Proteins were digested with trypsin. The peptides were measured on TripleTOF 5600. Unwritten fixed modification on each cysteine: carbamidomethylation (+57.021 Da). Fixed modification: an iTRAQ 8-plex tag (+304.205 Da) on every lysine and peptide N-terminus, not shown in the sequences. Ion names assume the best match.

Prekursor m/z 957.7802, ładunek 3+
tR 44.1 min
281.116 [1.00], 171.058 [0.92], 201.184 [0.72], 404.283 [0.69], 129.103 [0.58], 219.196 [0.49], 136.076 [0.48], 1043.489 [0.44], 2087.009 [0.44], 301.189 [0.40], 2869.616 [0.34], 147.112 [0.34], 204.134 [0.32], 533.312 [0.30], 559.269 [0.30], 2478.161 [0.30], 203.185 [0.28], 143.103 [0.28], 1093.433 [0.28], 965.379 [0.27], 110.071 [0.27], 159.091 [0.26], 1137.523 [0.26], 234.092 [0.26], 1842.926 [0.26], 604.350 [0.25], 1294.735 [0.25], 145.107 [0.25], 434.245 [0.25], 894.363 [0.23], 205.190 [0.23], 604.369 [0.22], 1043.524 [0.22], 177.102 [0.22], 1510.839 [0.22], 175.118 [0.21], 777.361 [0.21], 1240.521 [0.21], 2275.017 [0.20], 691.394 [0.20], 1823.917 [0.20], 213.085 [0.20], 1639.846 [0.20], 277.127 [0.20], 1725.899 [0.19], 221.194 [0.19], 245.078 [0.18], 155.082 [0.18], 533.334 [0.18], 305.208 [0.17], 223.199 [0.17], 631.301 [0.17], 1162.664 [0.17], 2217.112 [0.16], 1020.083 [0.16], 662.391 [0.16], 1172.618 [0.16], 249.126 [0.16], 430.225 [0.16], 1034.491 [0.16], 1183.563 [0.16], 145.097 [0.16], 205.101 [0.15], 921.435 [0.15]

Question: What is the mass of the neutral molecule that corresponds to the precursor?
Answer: Multiplying (m/z − 1.00728) by 3 gives a neutral mass of 2870.319 Da.

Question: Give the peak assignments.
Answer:
- y2 +FD, 281.116
- b1 +V, 404.283
- b2 +E, 533.334
- b3 +A, 604.369
- b6 +KEE, 1294.735
- b7^2+ +S, 691.394
- b8 +E, 1510.839
- b9 +E, 1639.846
- b13^2+, 1043.489
- b15^2+ +MG, 1137.523
- b17 +FG, 2478.161
- b11-18, 1823.917
- b13-18^2+, 1034.491

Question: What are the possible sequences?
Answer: VEAKEESEESDEDMGFGLFD
Posterior probability: 0.99